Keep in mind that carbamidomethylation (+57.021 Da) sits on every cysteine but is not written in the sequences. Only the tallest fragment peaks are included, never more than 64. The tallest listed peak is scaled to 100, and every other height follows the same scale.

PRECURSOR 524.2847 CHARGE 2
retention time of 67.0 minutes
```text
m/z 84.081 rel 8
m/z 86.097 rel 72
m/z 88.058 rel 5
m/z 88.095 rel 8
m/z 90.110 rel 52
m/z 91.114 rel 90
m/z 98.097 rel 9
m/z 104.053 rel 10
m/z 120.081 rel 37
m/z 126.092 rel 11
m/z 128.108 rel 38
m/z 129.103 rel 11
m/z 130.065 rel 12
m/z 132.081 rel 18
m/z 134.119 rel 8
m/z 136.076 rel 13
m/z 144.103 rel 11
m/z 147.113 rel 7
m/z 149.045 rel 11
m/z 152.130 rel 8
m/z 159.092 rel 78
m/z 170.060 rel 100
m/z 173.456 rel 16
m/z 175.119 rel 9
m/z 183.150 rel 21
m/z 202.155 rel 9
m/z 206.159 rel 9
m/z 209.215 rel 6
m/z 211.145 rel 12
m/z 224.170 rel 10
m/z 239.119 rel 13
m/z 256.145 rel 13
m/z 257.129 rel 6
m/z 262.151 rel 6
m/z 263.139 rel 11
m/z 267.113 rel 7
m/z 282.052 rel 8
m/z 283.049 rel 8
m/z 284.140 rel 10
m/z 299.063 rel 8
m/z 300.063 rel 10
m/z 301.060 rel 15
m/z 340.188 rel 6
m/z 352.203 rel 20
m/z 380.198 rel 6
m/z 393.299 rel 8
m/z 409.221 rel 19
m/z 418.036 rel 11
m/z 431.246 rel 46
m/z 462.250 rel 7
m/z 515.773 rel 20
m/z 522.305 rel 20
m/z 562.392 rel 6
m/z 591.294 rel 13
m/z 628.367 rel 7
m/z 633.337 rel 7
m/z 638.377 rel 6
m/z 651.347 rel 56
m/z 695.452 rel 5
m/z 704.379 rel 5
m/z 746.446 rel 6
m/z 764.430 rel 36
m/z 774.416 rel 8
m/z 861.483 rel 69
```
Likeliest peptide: WPIEIFSR
Certainty: more likely than not
Could also be: WPIELFSR - less likely
I/L variants: identical fragment masses.
Matched peaks (best match):
ion	m/z
y1	175.12
y2	262.15
y3	409.22
y4	522.31
y5	651.35
y6	764.43
y7	861.48
y7^2	431.25
b2	284.14
y5-H2O	633.34
a2	256.15
prec-NH3^2	515.77
internal PI-CO	183.15
internal PI	211.15
internal PIE	340.19
L/I immonium	86.10
F immonium	120.08
W immonium	159.09

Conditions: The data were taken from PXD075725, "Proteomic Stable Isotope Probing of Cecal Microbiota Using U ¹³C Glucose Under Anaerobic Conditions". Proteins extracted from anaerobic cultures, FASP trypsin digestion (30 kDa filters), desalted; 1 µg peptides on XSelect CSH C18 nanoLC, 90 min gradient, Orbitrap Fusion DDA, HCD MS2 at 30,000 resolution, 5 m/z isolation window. Proteolysis: trypsin. The peptide ions were fragmented by HCD; the mass spectrometer was Orbitrap Fusion Lumos.